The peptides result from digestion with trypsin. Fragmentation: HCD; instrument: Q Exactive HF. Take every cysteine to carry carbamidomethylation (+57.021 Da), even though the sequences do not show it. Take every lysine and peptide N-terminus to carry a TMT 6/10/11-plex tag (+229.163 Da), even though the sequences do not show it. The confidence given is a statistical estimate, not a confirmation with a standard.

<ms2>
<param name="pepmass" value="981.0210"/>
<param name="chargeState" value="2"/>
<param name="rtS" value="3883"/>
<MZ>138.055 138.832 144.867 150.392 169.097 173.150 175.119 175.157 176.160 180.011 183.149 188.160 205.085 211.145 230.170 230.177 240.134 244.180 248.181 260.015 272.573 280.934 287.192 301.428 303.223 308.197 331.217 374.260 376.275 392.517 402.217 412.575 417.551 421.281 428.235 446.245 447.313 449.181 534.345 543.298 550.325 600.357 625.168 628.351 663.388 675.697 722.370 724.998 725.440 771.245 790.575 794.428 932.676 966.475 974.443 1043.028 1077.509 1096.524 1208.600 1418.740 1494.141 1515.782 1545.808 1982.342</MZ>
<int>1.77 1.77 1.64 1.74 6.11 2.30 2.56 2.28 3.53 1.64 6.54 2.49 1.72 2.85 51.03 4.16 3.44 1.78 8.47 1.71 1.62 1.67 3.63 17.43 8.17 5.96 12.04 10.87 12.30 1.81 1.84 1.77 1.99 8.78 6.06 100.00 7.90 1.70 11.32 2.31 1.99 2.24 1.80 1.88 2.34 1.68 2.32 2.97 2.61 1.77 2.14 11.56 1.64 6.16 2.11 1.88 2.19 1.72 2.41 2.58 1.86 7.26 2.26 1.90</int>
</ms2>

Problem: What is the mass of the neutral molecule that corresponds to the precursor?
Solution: With 1.00728 as the proton mass, (m/z − 1.00728) × 2 = 1960.027 Da.

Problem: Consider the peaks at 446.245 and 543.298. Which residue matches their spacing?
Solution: The gap equals 97.053 and corresponds to proline (P), which has a residue mass of 97.053.

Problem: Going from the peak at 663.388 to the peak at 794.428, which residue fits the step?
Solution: For a gap of 131.040, the match is methionine (M), with residue mass 131.040.

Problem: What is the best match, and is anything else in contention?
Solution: {"TDPPIIEGN[Deamidated]MESAK": "probable, 95%"}

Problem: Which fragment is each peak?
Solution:
- 183.15: internal PI-CO
- 211.15: internal PI
- 230.17: intact tag
- 303.22: a1
- 308.20: internal PPI
- 331.22: b1
- 376.28: y1
- 421.28: internal PPII
- 428.24: b2-H2O
- 446.25: b2
- 447.31: y2
- 534.35: y3
- 543.30: b3
- 550.33: internal PPIIE
- 663.39: y4
- 794.43: y5
- 966.48: y7
- 1077.51: y8-H2O
- 1208.60: y9
- 1418.74: y11
- 1515.78: y12